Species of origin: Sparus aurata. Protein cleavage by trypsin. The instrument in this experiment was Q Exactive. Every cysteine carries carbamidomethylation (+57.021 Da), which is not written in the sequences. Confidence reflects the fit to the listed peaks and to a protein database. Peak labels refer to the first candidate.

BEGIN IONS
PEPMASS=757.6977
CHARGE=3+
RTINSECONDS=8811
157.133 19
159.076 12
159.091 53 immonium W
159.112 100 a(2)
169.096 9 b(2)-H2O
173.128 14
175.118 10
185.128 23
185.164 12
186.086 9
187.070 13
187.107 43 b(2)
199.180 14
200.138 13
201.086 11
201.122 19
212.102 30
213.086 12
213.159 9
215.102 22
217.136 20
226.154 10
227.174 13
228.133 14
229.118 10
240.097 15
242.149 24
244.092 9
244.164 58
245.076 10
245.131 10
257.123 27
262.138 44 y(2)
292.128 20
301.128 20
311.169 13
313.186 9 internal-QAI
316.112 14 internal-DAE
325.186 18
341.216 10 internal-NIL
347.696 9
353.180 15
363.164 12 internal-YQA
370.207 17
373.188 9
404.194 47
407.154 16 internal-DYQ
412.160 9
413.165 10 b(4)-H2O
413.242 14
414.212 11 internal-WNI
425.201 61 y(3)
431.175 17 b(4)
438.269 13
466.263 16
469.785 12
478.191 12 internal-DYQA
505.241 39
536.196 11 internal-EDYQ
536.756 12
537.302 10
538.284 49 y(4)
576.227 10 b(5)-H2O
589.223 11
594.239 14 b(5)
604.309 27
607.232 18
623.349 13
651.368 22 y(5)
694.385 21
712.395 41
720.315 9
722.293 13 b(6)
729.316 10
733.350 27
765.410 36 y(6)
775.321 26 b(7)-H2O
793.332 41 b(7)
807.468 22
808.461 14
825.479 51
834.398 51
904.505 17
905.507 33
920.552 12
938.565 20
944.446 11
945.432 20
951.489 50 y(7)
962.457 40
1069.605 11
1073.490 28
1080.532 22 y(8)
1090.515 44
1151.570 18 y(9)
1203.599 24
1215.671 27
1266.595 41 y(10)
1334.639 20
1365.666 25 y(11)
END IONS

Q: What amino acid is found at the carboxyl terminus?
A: K = lysine.

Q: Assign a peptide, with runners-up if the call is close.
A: SVEDYQAIVDAEWNILYDK
Match confidence: almost certain

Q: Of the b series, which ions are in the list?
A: b2, b4, b5, b6 and b7.

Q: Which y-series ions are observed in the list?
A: y2, y3, y4, y5, y6, y7, y8, y9, y10 and y11.

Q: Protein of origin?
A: T-complex protein 1 subunit eta (CCT7, A0A671TU70), residues 279 to 297.

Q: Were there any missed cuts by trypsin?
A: Zero missed sites.